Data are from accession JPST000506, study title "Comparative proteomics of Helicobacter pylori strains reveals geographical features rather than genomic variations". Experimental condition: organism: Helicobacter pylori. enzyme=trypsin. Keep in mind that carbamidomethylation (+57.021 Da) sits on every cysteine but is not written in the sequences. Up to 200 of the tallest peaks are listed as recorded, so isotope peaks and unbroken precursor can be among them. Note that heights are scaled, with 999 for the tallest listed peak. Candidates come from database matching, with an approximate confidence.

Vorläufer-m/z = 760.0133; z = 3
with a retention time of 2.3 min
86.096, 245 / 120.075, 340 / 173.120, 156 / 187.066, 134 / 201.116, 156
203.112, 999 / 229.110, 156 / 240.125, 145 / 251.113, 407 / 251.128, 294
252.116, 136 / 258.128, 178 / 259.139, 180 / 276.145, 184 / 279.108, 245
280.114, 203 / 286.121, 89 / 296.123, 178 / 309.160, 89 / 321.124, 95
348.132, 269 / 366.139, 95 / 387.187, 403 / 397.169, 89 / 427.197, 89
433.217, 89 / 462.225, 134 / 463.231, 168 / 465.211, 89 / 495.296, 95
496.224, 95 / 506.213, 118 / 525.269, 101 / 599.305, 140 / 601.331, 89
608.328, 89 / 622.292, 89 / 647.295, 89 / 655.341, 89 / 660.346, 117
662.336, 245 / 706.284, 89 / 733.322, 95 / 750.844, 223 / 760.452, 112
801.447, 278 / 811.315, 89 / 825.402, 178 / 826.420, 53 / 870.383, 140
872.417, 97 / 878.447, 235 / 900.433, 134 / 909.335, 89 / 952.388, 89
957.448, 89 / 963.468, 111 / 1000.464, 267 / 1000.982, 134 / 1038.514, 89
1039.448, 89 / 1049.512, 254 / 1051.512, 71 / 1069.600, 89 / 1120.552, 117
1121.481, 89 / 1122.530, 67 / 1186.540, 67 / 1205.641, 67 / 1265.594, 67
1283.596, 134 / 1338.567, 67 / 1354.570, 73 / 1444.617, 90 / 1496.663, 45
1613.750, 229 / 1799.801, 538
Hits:
  FMSLGELGCYASHYSLWEK, probability 0.90
Chemical formula: C104H148N24O30S2; Calculated mass: 2277.0235 Da; Bonds covered: 8 of 18; Stretches of unproven order: F1-M2, S3-L4, G5-E6, G8-C9, S12-H13, Y14-K19
Matched peaks: 86.096 [imm. L/I], 348.132 [b3-H2O], 387.187 [internal SLGE], 647.295 [b6-H2O], 750.844 [y12 2+], 825.402 [y6], 1000.464 [y17 2+], 1049.512 [y8], 1120.552 [y9], 1265.594 [y10-H2O], 1283.596 [y10], 1613.750 [y13], 1799.801 [y15]